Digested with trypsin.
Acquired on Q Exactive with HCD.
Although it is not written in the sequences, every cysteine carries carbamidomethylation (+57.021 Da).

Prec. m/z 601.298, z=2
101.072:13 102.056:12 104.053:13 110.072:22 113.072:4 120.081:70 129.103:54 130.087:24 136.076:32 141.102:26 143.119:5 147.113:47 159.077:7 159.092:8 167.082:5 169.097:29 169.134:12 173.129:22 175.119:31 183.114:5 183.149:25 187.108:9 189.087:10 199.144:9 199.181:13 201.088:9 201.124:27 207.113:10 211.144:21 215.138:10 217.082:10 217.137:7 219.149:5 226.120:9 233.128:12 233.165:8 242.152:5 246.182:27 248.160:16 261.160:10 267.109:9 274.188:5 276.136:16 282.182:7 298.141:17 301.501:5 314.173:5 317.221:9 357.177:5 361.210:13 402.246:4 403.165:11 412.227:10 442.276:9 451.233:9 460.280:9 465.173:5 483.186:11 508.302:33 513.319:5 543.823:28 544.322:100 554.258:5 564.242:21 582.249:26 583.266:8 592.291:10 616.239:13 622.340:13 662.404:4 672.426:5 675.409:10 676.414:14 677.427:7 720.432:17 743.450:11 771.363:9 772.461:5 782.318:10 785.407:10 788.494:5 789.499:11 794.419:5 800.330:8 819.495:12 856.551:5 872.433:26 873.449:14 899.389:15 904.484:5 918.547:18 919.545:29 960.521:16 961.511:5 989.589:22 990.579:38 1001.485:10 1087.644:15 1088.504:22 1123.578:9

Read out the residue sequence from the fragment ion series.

Precursor at m/z 601.298 and 2+, hence neutral mass 1200.581 Da.

y ladder as read from the C-terminus, with water plus a proton (19.018) as the base:
y1 175.119: +156.101 = R
y2 274.188: +99.069 = V
y4 508.302: +234.114 = a gap (could be A + Y, or F + S, or H + P, in either order)
y5 622.340: +114.038 = N
y6 785.407: +163.067 = Y
y7 872.433: +87.026 = S
y8 1001.485: +129.052 = E
y9 1088.504: +87.019 = S
MH+ minus the last y ion: 113.08 = L/I

These steps get as far as LSESYN[234.114 Da]VR, leaving the gaps open. Each L may be isoleucine.

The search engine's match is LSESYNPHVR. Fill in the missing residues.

234.114: PH, 234.112 by calculation
Peptide mass: 1200.589 Da (calculated).

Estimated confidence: strong, 90%
Peak labels: 102.056 imm E, 110.072 imm H, 136.076 imm Y, 173.129 a2, 175.119 y1, 183.114 b2-18, 201.124 b2, 274.188 y2, 508.302 y4, 592.291 prec-18^2+, 622.340 y5, 785.407 y6, 872.433 y7, 1001.485 y8, 1088.504 y9